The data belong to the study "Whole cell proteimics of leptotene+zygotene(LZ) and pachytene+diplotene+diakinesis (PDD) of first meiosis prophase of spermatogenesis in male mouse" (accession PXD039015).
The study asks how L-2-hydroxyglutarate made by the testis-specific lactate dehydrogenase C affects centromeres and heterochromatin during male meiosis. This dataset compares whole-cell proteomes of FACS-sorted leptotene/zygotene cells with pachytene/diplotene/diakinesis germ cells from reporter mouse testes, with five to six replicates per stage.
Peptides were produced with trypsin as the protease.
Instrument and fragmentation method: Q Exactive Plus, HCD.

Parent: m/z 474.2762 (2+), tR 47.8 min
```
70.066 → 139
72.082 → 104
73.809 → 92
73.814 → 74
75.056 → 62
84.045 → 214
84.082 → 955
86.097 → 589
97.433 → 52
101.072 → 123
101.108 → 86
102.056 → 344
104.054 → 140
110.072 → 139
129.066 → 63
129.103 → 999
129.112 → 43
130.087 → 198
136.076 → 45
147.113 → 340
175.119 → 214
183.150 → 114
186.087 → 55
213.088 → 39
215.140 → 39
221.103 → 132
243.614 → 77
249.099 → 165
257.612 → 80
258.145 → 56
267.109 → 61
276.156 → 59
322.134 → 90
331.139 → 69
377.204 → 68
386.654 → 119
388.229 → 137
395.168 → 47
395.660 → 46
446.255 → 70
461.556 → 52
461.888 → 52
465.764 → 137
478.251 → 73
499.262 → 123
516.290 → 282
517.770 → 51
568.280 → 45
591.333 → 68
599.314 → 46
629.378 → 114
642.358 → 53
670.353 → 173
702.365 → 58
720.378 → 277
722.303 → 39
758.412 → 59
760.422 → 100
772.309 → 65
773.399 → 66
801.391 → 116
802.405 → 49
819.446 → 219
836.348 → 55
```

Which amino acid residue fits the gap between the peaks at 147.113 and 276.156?
The spacing comes out at 129.043. That corresponds to glutamate (E), residue mass 129.043.

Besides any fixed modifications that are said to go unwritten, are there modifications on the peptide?
No modification to report.

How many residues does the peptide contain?
A total of 8 residues.

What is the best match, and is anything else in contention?
- KVEITTEK (99%)

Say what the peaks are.
- 129.10: y1-H2O+
- 84.08: immonium K-NH3
- 86.10: immonium L/I
- 102.06: immonium E
- 147.11: y1+
- 720.38: y6+
- 819.45: y7+
- 84.05: immonium E-H2O
- 130.09: y1-NH3+
- 465.76: prec-NH3++
- 72.08: immonium V
- 101.11: a1+
- 478.25: y4+
- 591.33: y5+
- 377.20: y3+
- 276.16: y2+
- 702.37: y6-H2O+
- 258.15: y2-H2O+

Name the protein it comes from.
GPI-anchor transamidase (Pigk, Q9CXY9), residues 309 to 316.

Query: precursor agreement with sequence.
The m/z should be 474.2740 in theory, so the error is +4.6 ppm.